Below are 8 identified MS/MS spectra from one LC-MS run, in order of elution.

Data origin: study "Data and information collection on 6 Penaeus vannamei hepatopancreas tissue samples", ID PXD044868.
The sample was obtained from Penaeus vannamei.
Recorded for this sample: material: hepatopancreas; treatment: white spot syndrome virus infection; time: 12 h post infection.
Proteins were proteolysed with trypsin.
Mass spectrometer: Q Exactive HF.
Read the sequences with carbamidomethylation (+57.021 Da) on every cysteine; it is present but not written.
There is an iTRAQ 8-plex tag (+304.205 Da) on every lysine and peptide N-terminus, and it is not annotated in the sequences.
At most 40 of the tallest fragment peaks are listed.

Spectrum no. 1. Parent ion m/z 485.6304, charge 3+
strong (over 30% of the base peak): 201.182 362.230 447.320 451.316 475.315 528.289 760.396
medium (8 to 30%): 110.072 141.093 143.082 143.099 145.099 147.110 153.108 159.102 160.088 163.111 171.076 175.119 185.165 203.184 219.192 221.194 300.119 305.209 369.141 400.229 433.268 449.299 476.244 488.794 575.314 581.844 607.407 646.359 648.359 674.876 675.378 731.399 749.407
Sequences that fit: {"QGSATVGVK": "99%"}
PTMs: only the fixed ones
Monoisotopic mass: 1453.8714 Da
Identified fragments:
| m/z | ion |
|---|---|
| 451.32 | y1 |
| 607.41 | y3 |
| 731.40 | b5-H2O |
| 305.21 | whole tag |
| 648.36 | b4 |
| 433.27 | b1 |
| 749.41 | b5 |

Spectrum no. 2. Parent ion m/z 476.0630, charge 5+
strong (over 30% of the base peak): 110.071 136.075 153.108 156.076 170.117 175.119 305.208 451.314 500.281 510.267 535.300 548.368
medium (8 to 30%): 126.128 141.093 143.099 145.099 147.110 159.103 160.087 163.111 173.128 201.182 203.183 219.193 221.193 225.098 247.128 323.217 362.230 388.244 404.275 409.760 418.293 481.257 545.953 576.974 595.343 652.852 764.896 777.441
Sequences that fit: {"TELTVSHDFSHPNRK": "99%"}
PTMs: only the fixed ones
Monoisotopic mass: 2375.2807 Da
Identified fragments:
| m/z | ion |
|---|---|
| 110.07 | immonium H |
| 451.31 | y1 |
| 535.30 | b2 |
| 510.27 | y10 3+ |
| 652.85 | y8 2+ |
| 481.26 | y9 3+ |
| 409.76 | y4 2+ |
| 764.90 | y10 2+ |
| 595.34 | y7 2+ |
| 576.97 | y12 3+ |

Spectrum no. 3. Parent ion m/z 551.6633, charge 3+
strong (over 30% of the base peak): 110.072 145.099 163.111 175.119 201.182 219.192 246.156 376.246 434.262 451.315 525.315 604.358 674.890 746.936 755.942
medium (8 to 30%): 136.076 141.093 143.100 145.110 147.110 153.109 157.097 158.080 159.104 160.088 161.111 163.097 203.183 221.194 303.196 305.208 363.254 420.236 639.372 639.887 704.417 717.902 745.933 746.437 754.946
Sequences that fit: {"AIDIKEEAR": "99%"}
PTMs: only the fixed ones
Monoisotopic mass: 1651.9718 Da
Identified fragments:
| m/z | ion |
|---|---|
| 246.16 | y2 |
| 376.25 | b1 |
| 175.12 | y1 |
| 525.32 | y6 2+ |
| 604.36 | b3 |
| 704.42 | b7 2+ |
| 639.89 | b6 2+ |
| 639.37 | y8 2+ |

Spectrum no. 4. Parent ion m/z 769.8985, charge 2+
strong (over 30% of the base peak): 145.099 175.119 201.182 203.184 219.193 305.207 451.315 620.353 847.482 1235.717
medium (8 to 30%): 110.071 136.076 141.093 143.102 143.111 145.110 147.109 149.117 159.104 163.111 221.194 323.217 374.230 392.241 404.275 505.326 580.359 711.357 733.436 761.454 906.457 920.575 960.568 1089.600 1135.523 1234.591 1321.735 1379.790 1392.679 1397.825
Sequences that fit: {"VNDQLMMVER": "90%"}
PTMs: only the fixed ones
Monoisotopic mass: 1537.7899 Da
Identified fragments:
| m/z | ion |
|---|---|
| 175.12 | y1 |
| 404.28 | b1 |
| 1135.52 | y9 |
| 906.46 | y7 |

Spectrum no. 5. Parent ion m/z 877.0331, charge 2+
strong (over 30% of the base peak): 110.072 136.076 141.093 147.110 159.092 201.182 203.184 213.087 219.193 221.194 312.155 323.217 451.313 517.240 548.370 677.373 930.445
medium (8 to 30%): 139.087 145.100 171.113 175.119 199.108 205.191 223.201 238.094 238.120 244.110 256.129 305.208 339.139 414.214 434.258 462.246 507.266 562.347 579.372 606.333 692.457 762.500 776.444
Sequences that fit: {"ETTLELTLPK": "90%"}
PTMs: only the fixed ones
Monoisotopic mass: 1752.0494 Da
Identified fragments:
| m/z | ion |
|---|---|
| 451.31 | y1 |
| 548.37 | y2 |
| 434.26 | b1 |
| 762.50 | y4 |

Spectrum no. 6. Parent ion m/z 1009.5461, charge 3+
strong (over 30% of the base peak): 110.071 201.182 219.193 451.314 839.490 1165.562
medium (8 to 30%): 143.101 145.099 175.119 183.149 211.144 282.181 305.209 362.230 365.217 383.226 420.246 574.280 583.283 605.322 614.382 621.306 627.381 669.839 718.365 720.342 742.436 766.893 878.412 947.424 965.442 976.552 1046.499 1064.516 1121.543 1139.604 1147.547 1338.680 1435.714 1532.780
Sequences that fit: {"GNEDSASVTPIATINLYHPGAYK": "99%"}
PTMs: only the fixed ones
Monoisotopic mass: 3025.5970 Da
Identified fragments:
| m/z | ion |
|---|---|
| 839.49 | y5 |
| 1165.56 | b9 |
| 110.07 | immonium H |
| 451.31 | y1 |
| 720.34 | b4 |
| 1064.52 | b8 |
| 1147.55 | b9-H2O |
| 965.44 | b7 |
| 183.15 | internal-PI-CO |
| 742.44 | y4 |
| 211.14 | internal-PI |
| 878.41 | b6 |
| 1046.50 | b8-H2O |
| 282.18 | internal-PIA |
| 305.21 | whole tag |
| 947.42 | b7-H2O |
| 976.55 | y6 |
| 1139.60 | y7 |
| 383.23 | internal-TPIA |
| 420.25 | y5 2+ |
| 614.38 | y2 |
| 362.23 | b1 |
| 605.32 | b3 |

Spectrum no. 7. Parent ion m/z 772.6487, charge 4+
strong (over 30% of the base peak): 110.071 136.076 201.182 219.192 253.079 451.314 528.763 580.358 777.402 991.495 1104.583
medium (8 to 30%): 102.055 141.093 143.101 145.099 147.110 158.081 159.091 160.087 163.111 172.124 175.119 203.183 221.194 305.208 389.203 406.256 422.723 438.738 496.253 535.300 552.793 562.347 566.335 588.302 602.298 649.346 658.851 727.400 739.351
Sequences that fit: {"TENQVDLLVVYAHEGGTTEM(ox)EK": "90%"}
PTMs: oxidation on M20
Monoisotopic mass: 3086.5692 Da
Identified fragments:
| m/z | ion |
|---|---|
| 451.31 | y1 |
| 991.50 | b6 |
| 777.40 | b4 |
| 110.07 | immonium H |
| 136.08 | immonium Y |
| 580.36 | y2 |
| 1104.58 | b7 |
| 535.30 | b2 |
| 649.35 | b3 |
| 727.40 | y3 |
| 406.26 | b1 |
| 102.06 | immonium E |
| 562.35 | y2-H2O |

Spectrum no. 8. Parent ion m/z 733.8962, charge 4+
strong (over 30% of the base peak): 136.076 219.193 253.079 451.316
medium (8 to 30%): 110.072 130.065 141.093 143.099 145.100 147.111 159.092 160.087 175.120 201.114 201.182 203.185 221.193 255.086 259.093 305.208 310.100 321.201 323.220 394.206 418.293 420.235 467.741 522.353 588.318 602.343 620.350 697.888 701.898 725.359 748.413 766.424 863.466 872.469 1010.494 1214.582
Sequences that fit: {"LKQEGDDTFTLYFDEAK": "90%"}
PTMs: only the fixed ones
Monoisotopic mass: 2931.5634 Da
Identified fragments:
| m/z | ion |
|---|---|
| 136.08 | immonium Y |
| 451.32 | y1 |
| 863.47 | b10-H2O 2+ |
| 418.29 | b1 |
| 522.35 | y2 |
| 872.47 | b10 2+ |
| 697.89 | b7 2+ |
| 766.42 | y4 |
| 748.41 | b8 2+ |